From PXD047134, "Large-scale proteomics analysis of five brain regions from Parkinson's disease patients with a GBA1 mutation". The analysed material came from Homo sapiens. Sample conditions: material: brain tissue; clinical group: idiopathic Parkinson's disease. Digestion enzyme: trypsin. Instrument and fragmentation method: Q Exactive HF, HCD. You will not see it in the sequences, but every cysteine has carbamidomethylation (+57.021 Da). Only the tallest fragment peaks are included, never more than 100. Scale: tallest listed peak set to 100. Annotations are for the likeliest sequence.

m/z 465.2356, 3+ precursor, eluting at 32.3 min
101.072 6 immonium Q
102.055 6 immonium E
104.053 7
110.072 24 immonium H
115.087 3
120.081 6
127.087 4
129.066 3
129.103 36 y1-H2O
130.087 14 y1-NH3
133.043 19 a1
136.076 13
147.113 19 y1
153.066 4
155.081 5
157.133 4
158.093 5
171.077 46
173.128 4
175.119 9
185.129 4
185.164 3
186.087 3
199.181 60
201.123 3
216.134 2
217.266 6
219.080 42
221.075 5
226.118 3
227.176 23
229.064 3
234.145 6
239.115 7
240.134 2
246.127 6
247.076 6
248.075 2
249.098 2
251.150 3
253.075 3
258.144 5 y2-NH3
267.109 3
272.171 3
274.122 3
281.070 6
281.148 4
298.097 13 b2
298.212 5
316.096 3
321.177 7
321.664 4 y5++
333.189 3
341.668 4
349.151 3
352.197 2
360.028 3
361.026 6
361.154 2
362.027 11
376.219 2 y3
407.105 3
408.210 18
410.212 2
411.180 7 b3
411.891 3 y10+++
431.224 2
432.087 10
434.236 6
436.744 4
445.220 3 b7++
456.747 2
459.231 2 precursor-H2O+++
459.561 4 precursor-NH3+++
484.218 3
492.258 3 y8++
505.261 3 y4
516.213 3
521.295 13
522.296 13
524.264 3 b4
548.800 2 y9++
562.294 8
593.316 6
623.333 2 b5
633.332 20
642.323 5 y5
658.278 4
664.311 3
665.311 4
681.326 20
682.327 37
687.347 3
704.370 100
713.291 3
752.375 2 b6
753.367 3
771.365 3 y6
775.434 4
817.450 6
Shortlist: {"CHLLVEHETQK": 0.99}
Modified residues: only the fixed ones
Elemental formula: C59H96N18O19S
Calculated mass: 1392.6820 Da
Mass error: +2.1 ppm
Explained intensity: 22%
Backbone bonds with an ion: 9 of 10
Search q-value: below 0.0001
Another precursor seems to contribute: LIAAQTGTR, 2+, precursor 465.77. Ions: y1 (175.119) | b2 (227.176) | b3 (298.212) | y3 (333.189) | y4 (434.236) | y5 (562.294) | y6 (633.332) | y7 (704.370) | y8 (817.450)